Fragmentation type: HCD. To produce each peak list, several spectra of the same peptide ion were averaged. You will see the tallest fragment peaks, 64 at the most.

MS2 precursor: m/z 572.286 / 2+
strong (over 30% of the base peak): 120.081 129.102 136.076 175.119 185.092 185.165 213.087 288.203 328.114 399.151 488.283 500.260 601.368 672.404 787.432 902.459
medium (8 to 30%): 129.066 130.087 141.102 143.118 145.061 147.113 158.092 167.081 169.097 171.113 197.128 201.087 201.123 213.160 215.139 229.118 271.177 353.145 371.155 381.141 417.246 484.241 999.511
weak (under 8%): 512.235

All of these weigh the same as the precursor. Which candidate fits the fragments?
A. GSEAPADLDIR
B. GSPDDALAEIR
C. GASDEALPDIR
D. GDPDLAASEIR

B; GSPDDALAEIR. Totals of matched b and y ions: 5 for A, 11 for B, 3 for C and 3 for D.

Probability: 99%
Peak identities:
- 145.061: b2
- 158.092: y1-NH3
- 167.081: int SP-H2O
- 175.119: y1
- 185.092: int SP
- 201.087: int AE
- 213.087: int PD
- 271.177: y2-NH3
- 288.203: y2
- 328.114: int PDD
- 399.151: int PDDA
- 417.246: y3
- 488.283: y4
- 500.260: y9^2+
- 512.235: int PDDAL
- 601.368: y5
- 672.404: y6
- 787.432: y7
- 902.459: y8
- 999.511: y9